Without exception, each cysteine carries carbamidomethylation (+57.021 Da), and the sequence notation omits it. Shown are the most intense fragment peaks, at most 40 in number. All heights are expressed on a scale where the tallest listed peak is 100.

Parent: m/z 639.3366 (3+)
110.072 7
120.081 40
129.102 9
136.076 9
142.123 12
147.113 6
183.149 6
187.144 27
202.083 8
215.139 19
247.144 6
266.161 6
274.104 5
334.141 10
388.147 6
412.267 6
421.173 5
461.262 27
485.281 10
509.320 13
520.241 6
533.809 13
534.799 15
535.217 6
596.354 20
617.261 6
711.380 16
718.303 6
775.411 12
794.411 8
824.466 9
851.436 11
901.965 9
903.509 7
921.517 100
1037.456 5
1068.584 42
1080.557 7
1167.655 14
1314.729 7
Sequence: ITNSGEFVFPLDSPHKK [firm, 99%]
Modified residues: none
Elemental formula: C88H134N22O26
Theoretical neutral mass: 1914.9840 Da
Cleavages seen: 13 of 16
Source protein: N(6)-adenine-specific methyltransferase METTL4 (METTL4, Q8N3J2)
Protein positions: 359-375
Neutral mass: 1914.988 Da
Peak labels: y(1) at 147.113, y(3) at 412.267, y(4) at 509.320, y(5) at 596.354, y(6) at 711.380, y(7) at 824.466, y(8) at 921.517, y(8)++ at 461.262, y(9) at 1068.584, y(9)++ at 534.799, y(10) at 1167.655, y(11) at 1314.729, y(14)++ at 794.411, y(15)++ at 851.436, y(16)++ at 901.965, b(2) at 215.139, y(1)-H2O at 129.102, y(8)-H2O at 903.509, a(2) at 187.144, internal-NS at 202.083, internal-FV at 247.144, internal-HK at 266.161, internal-SGE at 274.104, internal-GEF at 334.141, internal-NSGE at 388.147, internal-SGEF at 421.173, imm(H) at 110.072, imm(F) at 120.081

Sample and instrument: The sample comes from Homo sapiens. Proteins were cut into peptides with trypsin. The data were collected using HCD fragmentation.